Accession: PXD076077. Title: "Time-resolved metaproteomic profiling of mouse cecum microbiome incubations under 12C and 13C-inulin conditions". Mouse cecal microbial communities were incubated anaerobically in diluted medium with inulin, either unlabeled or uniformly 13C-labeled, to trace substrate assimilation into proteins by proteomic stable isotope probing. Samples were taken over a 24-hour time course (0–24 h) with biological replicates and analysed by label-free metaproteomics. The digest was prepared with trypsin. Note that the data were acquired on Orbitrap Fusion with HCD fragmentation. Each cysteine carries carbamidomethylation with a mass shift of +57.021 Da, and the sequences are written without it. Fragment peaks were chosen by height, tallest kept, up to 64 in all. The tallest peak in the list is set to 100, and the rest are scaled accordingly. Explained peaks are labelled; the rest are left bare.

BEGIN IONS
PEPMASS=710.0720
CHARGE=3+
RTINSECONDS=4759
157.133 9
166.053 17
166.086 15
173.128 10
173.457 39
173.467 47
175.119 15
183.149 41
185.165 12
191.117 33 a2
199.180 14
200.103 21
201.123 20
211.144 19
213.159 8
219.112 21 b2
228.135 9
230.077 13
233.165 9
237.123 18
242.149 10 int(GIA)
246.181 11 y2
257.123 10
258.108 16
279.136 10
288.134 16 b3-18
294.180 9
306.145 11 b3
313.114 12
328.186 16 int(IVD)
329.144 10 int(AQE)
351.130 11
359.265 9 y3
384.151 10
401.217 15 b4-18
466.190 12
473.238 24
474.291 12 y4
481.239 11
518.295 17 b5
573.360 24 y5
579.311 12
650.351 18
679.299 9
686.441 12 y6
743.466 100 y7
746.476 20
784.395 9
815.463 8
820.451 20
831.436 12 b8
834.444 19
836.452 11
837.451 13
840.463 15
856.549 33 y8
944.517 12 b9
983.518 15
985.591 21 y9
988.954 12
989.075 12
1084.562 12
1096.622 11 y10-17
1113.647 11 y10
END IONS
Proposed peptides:
#1 AFSLVQQGIAQELGIVDIVK, confident
Mass error: +0.1 ppm | Bond coverage: 14 of 19 | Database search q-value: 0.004 | Neutral mass: 2127.194 Da | Peptide ends: one end was not made by the enzyme